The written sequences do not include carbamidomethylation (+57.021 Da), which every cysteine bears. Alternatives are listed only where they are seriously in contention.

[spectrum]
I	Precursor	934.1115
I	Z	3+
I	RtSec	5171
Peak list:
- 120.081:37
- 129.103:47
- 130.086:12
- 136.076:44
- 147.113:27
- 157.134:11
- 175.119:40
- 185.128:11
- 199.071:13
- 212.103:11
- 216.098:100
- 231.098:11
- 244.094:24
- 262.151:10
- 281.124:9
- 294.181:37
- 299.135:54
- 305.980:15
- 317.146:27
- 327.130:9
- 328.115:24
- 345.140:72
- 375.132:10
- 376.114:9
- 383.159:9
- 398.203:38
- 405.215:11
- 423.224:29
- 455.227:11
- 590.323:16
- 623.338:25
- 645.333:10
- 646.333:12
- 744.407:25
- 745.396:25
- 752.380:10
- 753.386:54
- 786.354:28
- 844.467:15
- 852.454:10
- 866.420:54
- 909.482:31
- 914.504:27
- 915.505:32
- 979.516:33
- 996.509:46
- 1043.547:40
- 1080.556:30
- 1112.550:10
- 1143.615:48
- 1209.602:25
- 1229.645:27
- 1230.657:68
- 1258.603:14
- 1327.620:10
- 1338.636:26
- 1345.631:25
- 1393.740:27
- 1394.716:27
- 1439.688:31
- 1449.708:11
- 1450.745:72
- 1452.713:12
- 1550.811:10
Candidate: TNEMTDSNIKNITEETLNETVEFK
Match confidence: 99%
Modifications: none
Molecular formula: C117H190N30O47S
Monoisotopic mass: 2799.3120 Da
Matched intensity: 41%
Bond coverage: 14 of 23
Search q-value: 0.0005
From protein: Spore coat protein CotB (cotB, Q18C29)
Protein positions: 237-260
Fragment ions: immonium F (120.081) | y1-H2O (129.103) | y1-NH3 (130.086) | y1 (147.113) | b2-NH3 (199.071) | b2 (216.098) | y2 (294.181) | a3 (317.146) | b3-H2O (327.130) | b3-NH3 (328.115) | b3 (345.140) | NEM internal (375.132) | y3-H2O (405.215) | y3 (423.224) | y5 (623.338) | y6 (752.380) | y7 (866.420) | y8 (979.516) | y9 (1080.556) | y19^2 (1112.550) | y10 (1209.602) | b23^2 (1327.620) | y11 (1338.636) | y12 (1439.688)

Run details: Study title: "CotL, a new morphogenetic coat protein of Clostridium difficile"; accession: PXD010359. Organism of origin: Clostridioides difficile 630. The sample: strain: 630; material: spores; extract: total spore proteins, urea 8 M. Peptides were generated by digestion with trypsin. Recorded with HCD fragmentation (instrument: Q Exactive HF).